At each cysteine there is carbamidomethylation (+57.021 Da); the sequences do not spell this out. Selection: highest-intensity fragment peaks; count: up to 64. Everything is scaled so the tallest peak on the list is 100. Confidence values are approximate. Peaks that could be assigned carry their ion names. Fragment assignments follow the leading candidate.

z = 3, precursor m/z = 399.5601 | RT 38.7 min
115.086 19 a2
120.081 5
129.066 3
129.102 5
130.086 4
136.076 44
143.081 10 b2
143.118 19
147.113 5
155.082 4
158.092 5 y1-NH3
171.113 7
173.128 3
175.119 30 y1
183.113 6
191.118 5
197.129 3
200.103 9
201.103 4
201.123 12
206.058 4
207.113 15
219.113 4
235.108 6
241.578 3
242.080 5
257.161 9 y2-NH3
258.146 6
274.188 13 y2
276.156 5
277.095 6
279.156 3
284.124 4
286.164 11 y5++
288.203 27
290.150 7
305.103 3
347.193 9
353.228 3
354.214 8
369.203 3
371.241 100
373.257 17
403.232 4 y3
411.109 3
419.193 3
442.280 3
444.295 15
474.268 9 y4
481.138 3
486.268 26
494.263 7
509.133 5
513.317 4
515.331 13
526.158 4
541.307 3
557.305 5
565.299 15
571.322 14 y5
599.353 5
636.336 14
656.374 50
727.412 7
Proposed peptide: AAPVSSLPAEVR - 0.99
Mods: none; Formula: C52H89N15O17; Theoretical neutral mass: 1195.6561 Da; Precursor error: +2.0 ppm; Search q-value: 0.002; From protein: Uncharacterized protein (ERS007681_03223, A0A655JGA1); Protein's organism: Mycobacterium tuberculosis; Measured neutral mass: 1195.658 Da; Order not shown by the fragments: P3-L7

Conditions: Derived from Mycobacterium tuberculosis H37Rv. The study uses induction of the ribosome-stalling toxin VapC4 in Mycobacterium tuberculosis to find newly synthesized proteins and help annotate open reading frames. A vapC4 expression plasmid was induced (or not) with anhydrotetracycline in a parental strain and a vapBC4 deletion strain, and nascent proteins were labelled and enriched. Proteolysis: trypsin. The spectra were recorded on Orbitrap Eclipse.